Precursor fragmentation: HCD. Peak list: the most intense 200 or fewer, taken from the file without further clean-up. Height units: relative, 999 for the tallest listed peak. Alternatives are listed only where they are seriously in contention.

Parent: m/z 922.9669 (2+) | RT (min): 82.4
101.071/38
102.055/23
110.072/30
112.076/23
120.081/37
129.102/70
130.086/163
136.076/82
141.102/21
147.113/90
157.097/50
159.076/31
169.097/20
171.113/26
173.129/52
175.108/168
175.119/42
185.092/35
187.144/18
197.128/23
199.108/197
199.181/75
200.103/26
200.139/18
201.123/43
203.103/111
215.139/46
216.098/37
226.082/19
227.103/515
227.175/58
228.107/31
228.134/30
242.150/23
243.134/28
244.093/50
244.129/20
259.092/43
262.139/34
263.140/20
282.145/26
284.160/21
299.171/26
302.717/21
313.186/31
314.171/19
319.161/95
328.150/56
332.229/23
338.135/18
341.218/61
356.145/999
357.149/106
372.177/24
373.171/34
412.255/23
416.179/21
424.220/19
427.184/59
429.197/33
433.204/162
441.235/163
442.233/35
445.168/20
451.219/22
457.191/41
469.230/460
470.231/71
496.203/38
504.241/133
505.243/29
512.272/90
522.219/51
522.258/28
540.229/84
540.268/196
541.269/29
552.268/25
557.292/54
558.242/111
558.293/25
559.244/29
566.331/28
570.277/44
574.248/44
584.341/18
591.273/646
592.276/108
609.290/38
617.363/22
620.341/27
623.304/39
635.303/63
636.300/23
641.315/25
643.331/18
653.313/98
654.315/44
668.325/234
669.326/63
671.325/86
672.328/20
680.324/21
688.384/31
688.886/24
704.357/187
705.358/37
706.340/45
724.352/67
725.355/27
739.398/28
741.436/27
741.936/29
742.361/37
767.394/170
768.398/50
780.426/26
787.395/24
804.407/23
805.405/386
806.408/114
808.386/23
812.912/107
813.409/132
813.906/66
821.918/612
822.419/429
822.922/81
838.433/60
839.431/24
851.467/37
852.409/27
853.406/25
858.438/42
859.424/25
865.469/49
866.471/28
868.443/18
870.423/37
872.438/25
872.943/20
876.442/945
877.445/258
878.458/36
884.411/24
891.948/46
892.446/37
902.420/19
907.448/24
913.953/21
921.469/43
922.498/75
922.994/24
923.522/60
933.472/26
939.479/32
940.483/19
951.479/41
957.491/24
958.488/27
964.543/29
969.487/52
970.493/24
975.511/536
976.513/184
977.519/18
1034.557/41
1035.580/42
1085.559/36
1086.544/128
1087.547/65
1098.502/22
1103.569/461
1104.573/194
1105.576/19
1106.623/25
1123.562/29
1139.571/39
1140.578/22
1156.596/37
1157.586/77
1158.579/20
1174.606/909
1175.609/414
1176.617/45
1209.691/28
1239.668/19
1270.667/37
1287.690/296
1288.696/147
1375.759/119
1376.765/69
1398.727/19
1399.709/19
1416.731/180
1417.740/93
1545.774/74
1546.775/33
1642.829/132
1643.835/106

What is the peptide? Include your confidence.
TTPEEIAQVATISANGDK (prob. 99%)

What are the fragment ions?
immonium Q 101.071; immonium E 102.055; y1-H2O 129.102; y1-NH3 130.086; y1 147.113; internal SA 159.076; internal VA 171.113; internal IS-CO 173.129; a2 175.108; b2-H2O 185.092; internal TI-CO 187.144; internal TI-H2O 197.128; internal TP 199.108; internal AQ 200.103; internal QV-CO 200.139; internal IS 201.123; b2 203.103; internal TI 215.139; internal PE 227.103; internal PE isotope 228.107; internal QV 228.134; internal EI 243.134; y2-H2O 244.129; internal EE 259.092; y2 262.139; b3-H2O 282.145; internal AQV 299.171; internal IAQ 313.186; internal EIA 314.171; y3 319.161; internal TPE 328.150; internal PEE-H2O 338.135; internal PEE 356.145; internal PEE isotope 357.149; internal EEI 372.177; internal IAQV 412.255; y4-NH3 416.179; b4 429.197; y4 433.204; internal EIAQ 442.233; internal TPEE 457.191; internal PEEI 469.230; internal PEEI isotope 470.231; y5 504.241; y5 isotope 505.243; b5-H2O 540.229; internal PEEIA 540.268; internal PEEIA isotope 541.269; b5 558.242; b5 isotope 559.244; y6-NH3 574.248; y6 591.273; y6 isotope 592.276; a6 643.331; b6-H2O 653.313; b6-H2O isotope 654.315; internal PEEIAQ 668.325; internal PEEIAQ isotope 669.326; b6 671.325; b6 isotope 672.328; y7 704.357; y7 isotope 705.358; b7-H2O 724.352; b7-H2O isotope 725.355; b7 742.361; y8-H2O 787.395; y8 805.405; y8 isotope 806.408; y16-H2O++ 812.912; y16-NH3++ 813.409; y16-NH3++ isotope 813.906; y16++ 821.918; y16++ isotope 822.419; y16++ 2nd isotope 822.922; b8-H2O 852.409; b8-H2O isotope 853.406; y9-H2O 858.438; y9-NH3 859.424; b8 870.423; y17++ 872.438; y17++ isotope 872.943; y9 876.442; y9 isotope 877.445; parent-H2O++ 913.953; b9-H2O 951.479; y10-H2O 957.491; y10-NH3 958.488; b9 969.487; b9 isotope 970.493; y10 975.511; y10 isotope 976.513; y10 2nd isotope 977.519; y11-H2O 1085.559; y11-NH3 1086.544; y11-NH3 isotope 1087.547; y11 1103.569; y11 isotope 1104.573; y11 2nd isotope 1105.576; b11-H2O 1123.562; y12-H2O 1156.596; y12-NH3 1157.586; y12 1174.606; y12 isotope 1175.609; y12 2nd isotope 1176.617; y13-NH3 1270.667; y13 1287.690; y13 isotope 1288.696; y14-H2O 1398.727; y14-NH3 1399.709; y14 1416.731; y14 isotope 1417.740; y15 1545.774; y15 isotope 1546.775; y16 1642.829; y16 isotope 1643.835

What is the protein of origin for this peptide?
60 kDa heat shock protein, mitochondrial (HSPD1, P10809), residues 163 to 180.

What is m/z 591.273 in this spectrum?
Peak at m/z 591.273, assigned y6: the last 6 residues (SANGDK), charge 1+.